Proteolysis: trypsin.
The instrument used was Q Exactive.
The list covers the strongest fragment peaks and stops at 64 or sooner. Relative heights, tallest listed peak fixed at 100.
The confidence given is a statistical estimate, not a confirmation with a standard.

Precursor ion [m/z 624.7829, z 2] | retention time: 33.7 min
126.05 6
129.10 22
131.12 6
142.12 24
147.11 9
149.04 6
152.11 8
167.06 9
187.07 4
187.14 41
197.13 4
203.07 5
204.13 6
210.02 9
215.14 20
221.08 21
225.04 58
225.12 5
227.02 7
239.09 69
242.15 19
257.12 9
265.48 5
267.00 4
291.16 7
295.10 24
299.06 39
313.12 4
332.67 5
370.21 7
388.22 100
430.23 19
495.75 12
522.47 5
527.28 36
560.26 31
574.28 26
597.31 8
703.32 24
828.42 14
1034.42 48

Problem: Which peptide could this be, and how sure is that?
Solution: LTSDEEGEPSGK
Probability: 99%
Other contenders: none in contention

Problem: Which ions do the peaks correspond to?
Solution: 147.11 is y1 | 204.13 is y2 | 291.16 is y3 | 388.22 is y4 | 574.28 is y6 | 703.32 is y7 | 1034.42 is y10 | 215.14 is b2 | 129.10 is y1-18 | 370.21 is y4-18 | 197.13 is b2-18 | 187.14 is a2

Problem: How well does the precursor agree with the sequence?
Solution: Taking 624.7831 as the calculated m/z, the error equals -0.4 ppm.

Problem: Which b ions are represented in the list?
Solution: b2.

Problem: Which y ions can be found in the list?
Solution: y1, y2, y3, y4, y6, y7 and y10.